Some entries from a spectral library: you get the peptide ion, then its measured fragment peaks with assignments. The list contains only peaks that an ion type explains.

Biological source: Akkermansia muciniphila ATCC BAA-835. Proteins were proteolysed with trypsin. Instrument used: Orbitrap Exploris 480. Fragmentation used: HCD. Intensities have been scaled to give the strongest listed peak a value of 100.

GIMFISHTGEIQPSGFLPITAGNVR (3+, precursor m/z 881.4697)
(101.071 6.52) = Q immonium
(104.053 5.66) = M immonium
(110.071 3.19) = H immonium
(120.081 10.13) = F immonium
(143.118 6.04) = a2
(171.113 3.48) = b2
(175.119 3.05) = y1
(183.149 5.93) = internal LP-CO
(185.092 3.07) = internal PS
(211.144 3.41) = internal LP
(224.103 4.64) = internal PSG-H2O
(242.114 6.26) = internal PSG
(302.154 4.38) = b3
(389.182 11.24) = internal PSGF
(414.240 10.51) = y8++
(445.254 3.71) = y4
(449.223 3.21) = b4
(502.266 9.14) = internal PSGFL
(516.290 4.66) = y5
(617.337 15.11) = y6
(664.870 7.67) = y13++
(719.894 3.21) = y14-H2O++
(730.421 5.11) = y7
(827.474 100.00) = y8
(887.447 4.51) = b8
(940.559 12.67) = y9
(1073.509 18.38) = b10
(1087.625 4.40) = y10
(1186.594 15.15) = b11
(1231.681 5.15) = y12
(1314.651 26.10) = b12
(1328.732 28.64) = y13
ID confidence: very high

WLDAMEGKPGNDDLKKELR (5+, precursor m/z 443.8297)
(102.055 18.98) = E immonium
(104.053 43.73) = M immonium
(159.091 25.83) = W immonium
(186.124 14.16) = internal GK
(272.175 12.40) = a2
(288.204 10.97) = y2
(300.171 7.01) = b2
(393.764 25.02) = y6++
(415.197 18.18) = b3
(428.901 8.58) = y11+++
(451.281 6.96) = y7++
(486.234 15.92) = b4
(499.177 6.98) = internal PGNDD
(533.622 18.54) = y14+++
(545.340 21.97) = y4
(594.322 11.20) = y10++
(634.336 11.88) = y11-NH3++
(642.849 100.00) = y11++
ID confidence: very high